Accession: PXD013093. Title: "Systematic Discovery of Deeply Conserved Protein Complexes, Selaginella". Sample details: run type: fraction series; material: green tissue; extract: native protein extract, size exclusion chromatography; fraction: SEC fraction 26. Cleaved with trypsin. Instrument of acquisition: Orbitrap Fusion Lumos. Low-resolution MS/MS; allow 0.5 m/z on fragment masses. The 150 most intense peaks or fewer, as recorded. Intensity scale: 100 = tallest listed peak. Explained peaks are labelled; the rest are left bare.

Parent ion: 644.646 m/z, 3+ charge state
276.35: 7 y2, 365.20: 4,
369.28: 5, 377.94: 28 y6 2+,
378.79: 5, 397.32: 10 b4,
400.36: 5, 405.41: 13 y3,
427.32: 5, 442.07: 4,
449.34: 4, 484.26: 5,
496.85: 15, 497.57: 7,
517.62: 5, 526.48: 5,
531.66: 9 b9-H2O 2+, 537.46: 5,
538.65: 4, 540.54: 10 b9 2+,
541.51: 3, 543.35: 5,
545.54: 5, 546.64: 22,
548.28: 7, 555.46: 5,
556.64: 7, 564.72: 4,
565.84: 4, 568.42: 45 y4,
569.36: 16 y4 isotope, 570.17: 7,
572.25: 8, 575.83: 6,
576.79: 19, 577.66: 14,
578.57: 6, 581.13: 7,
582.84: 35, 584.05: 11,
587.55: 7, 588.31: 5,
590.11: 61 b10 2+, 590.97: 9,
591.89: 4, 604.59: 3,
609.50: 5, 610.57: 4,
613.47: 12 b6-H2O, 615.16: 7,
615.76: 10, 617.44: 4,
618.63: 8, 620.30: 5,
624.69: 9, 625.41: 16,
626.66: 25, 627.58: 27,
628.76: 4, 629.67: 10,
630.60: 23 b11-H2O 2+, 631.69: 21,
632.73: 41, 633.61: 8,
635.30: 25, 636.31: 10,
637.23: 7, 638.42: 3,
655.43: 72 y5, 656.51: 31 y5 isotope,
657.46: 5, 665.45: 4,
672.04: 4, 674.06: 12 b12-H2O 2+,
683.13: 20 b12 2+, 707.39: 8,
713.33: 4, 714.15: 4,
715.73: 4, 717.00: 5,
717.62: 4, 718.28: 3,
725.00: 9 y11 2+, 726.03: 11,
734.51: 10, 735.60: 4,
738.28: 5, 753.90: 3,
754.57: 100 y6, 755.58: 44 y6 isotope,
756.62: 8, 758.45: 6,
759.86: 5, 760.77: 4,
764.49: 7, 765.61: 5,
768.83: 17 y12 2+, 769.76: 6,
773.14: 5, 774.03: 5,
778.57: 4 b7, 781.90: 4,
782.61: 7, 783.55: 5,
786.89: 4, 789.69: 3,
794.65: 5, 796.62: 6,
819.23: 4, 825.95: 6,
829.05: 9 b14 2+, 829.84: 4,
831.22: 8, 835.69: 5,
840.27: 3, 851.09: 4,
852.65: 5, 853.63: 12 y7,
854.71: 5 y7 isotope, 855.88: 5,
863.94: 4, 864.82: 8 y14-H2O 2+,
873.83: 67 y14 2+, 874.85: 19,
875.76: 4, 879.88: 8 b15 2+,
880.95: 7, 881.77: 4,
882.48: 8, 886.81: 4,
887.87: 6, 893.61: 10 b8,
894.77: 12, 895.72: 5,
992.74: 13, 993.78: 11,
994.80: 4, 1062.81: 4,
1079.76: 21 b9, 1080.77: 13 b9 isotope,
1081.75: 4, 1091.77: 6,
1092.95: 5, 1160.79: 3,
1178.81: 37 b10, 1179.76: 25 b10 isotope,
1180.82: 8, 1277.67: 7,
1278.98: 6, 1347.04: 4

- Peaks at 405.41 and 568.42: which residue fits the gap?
  Spacing 163.01 -> tyrosine (Y), residue mass 163.06.

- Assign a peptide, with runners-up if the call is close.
  DAPISFFDWVVSYETR (confidence 0.99)

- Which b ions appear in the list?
  b4, b7, b8, b9, b10, b12, b14 and b15.

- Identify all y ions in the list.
  y2, y3, y4, y5, y6, y7, y11, y12 and y14.

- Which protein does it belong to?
  Monocopper oxidase-like protein SKU5 (SELMODRAFT_418427, D8S5N7), residues 23 to 38 (other genes whose proteins hold it: 1).

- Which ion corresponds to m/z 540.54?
  The ion b9 2+ gives the peak at m/z 540.54; it corresponds to the first 9 residues (DAPISFFDW), charge 2+.